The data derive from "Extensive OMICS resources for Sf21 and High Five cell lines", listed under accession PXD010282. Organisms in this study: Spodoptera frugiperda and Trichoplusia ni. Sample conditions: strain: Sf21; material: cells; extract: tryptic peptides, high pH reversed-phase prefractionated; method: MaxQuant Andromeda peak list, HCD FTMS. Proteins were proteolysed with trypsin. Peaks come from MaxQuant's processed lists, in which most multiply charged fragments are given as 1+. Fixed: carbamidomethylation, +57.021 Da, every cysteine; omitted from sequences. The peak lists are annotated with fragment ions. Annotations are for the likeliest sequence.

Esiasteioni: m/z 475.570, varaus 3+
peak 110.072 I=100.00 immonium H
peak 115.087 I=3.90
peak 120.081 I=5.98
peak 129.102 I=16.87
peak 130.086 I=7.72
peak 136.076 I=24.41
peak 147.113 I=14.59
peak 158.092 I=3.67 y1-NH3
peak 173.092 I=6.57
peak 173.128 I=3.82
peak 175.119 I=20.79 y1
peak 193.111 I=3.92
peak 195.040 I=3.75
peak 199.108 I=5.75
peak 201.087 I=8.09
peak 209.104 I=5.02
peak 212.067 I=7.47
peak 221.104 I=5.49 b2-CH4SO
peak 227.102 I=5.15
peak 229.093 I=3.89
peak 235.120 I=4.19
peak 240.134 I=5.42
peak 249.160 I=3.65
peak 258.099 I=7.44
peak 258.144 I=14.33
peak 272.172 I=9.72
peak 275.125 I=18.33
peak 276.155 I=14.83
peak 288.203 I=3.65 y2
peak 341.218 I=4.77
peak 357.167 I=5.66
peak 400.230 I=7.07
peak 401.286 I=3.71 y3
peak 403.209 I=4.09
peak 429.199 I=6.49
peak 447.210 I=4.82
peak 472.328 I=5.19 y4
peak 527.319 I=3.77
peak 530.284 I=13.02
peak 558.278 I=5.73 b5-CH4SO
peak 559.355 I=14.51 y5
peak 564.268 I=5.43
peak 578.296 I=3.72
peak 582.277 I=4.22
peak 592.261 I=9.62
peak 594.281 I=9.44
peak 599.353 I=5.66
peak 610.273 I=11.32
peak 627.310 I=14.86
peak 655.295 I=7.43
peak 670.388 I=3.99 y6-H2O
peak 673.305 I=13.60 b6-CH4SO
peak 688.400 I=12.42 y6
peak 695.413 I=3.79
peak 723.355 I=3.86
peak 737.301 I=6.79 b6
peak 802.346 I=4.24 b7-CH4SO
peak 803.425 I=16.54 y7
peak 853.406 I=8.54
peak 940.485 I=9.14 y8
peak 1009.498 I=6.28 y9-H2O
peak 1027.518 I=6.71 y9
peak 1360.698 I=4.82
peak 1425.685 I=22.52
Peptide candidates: {"HM(ox)ISHDESALLR": "near certain, 99%"}
Chemical formula: C59H97N19O20S
Calculated monoisotopic mass: 1423.6878 Da
Share of listed intensity explained: 40%
Bond coverage: 9 of 11
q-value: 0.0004
Neutral mass: 1423.688 Da